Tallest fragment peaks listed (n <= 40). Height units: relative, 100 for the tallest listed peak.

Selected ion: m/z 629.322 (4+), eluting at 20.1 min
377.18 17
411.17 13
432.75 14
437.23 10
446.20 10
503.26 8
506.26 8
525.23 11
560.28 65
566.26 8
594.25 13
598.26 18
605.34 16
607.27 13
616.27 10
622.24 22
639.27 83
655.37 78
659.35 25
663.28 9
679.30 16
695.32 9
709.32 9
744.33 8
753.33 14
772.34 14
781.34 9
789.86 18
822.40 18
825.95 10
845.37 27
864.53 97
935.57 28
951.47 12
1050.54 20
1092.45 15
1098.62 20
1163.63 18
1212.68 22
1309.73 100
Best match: C[Propionamide]VHNNPQGGNLPNYAPHSAIVLK
Confidence in the match: tentative
Precursor neutral mass: 2513.259 Da
Assigned peaks: 864.53 is y(8) | 935.57 is y(9) | 1098.62 is y(10) | 1212.68 is y(11) | 1309.73 is y(12) | 655.37 is y(12) 2+ | 825.95 is y(16) 2+ | 639.27 is b(5) | 1092.45 is b(10) | 622.24 is b(5)-NH3 | 446.20 is internal PNYA | 605.34 is internal PHSAIV

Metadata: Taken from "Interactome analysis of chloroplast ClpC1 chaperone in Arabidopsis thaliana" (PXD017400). Origin (species): Arabidopsis thaliana. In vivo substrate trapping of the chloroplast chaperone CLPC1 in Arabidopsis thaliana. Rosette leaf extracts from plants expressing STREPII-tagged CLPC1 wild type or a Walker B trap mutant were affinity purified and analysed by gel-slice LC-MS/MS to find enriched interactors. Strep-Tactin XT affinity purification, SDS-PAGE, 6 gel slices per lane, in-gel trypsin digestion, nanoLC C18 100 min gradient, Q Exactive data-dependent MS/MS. Sample conditions: material: rosette leaf, StrepTactin affinity eluate. For digestion, trypsin was used. The instrument used was Q Exactive.